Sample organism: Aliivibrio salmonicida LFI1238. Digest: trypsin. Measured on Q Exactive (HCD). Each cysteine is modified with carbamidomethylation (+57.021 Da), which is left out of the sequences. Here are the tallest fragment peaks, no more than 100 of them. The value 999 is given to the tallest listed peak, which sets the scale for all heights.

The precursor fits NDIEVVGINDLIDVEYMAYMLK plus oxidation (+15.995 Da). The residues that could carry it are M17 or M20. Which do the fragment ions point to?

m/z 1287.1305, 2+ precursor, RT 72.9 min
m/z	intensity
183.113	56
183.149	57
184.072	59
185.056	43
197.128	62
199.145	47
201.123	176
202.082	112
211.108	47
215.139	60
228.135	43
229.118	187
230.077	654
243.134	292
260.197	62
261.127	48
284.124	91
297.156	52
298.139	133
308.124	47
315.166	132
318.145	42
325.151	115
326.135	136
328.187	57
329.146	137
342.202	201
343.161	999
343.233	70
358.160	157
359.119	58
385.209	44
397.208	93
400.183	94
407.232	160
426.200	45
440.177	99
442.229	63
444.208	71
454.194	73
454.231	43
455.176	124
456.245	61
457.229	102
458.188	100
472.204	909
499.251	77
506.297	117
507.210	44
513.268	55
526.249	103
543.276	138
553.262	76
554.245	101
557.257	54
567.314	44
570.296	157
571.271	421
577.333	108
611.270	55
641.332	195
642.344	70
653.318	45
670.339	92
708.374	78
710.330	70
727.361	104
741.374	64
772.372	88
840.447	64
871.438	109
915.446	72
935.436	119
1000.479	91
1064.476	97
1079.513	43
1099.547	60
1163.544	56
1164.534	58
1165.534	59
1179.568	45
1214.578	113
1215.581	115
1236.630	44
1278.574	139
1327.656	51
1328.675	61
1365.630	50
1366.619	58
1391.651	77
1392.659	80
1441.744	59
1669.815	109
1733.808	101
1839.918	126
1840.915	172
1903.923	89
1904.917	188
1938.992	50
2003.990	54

Compatible with y3 at 407.232, y4 at 570.296 and y5 at 641.332: M20. Not compatible: M17. Site: M20. Peptide: NDIEVVGINDLIDVEYMAYM(+15.99)LK.

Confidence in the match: 0.99
Annotated peaks: 260.197 [y2], 407.232 [y3], 570.296 [y4], 641.332 [y5], 772.372 [y6], 935.436 [y7], 1064.476 [y8], 1163.544 [y9], 1278.574 [y10], 1391.651 [y11], 1733.808 [y14], 1903.923 [y16], 230.077 [b2], 343.161 [b3], 472.204 [b4], 571.271 [b5], 670.339 [b6], 727.361 [b7], 840.447 [b8], 343.233 [y3-CH4SO], 506.297 [y4-CH4SO], 577.333 [y5-CH4SO], 708.374 [y6-CH4SO], 871.438 [y7-CH4SO], 1000.479 [y8-CH4SO], 1099.547 [y9-CH4SO], 1214.578 [y10-CH4SO], 1327.656 [y11-CH4SO], 1669.815 [y14-CH4SO], 915.446 [y15-NH3++], 1839.918 [y16-CH4SO], 1938.992 [y17-CH4SO], 325.151 [b3-H2O], 326.135 [b3-NH3], 454.194 [b4-H2O], 455.176 [b4-NH3], 553.262 [b5-H2O], 554.245 [b5-NH3], 653.318 [b6-NH3], 710.330 [b7-NH3], 202.082 [a2], 315.166 [a3], 444.208 [a4], 543.276 [a5], 642.344 [a6], 199.145 [internal VV], 201.123 [internal DI-CO], 215.139 [internal IE-CO], 228.135 [internal IN], 229.118 [internal DI], 243.134 [internal IE], 261.127 [internal M(+15.99)L], 328.187 [internal EVV], 342.202 [internal IEV], 358.160 [internal DIE], 385.209 [internal EVVG], 400.183 [internal GIND], 456.245 [internal INDL], 457.229 [internal DIEV], 507.210 [internal DVEY], 1215.581 [y10-CH4SO isotope], 1392.659 [y11 isotope], 1840.915 [y16-CH4SO isotope], 1904.917 [y16 isotope]